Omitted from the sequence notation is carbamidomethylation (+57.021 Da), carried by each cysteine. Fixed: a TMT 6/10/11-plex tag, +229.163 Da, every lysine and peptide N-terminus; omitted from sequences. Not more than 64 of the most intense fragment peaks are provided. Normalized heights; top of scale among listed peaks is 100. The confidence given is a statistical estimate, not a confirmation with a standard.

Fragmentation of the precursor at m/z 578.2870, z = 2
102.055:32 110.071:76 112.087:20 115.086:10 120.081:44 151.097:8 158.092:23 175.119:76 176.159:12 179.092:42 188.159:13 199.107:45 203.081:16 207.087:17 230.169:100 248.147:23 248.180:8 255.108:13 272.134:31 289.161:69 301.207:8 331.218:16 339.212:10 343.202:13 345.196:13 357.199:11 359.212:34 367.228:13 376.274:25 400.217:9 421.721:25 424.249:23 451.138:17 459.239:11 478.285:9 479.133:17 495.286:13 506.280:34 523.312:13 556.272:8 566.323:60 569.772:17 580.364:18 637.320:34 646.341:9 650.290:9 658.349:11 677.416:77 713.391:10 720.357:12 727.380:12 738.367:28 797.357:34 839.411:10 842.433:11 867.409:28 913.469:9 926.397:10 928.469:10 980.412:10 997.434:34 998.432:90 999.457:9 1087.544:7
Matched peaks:
  102.06 imm E
  112.09 imm R-NH3
  120.08 imm F
  158.09 y1-NH3
  175.12 y1
  230.17 cleaved tag
  272.13 y2-NH3
  289.16 y2
  331.22 a1
  359.21 b1
  478.29 a2
  506.28 b2
  569.77 precursor-NH3++
  637.32 b3
  650.29 y5
  720.36 b4-H2O
  738.37 b4
  797.36 y6
  839.41 a5
  867.41 b5
Top candidate: EFMTENR
Estimated confidence: 99%
Mods: only the fixed ones; Calculated mass: 1154.5593 Da; Explained intensity: 42%; Bonds covered: 6 of 6; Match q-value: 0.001; From protein: Protein CASC3 (NEMVEDRAFT_v1g205670, A7S2A3); Position in protein: 308-314; Precursor neutral mass: 1154.559 Da

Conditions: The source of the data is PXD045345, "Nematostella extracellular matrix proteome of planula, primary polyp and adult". The material is from Nematostella vectensis. Sample conditions: material: decellularized mesoglea (extracellular matrix). Protease: trypsin. The data come from Q Exactive.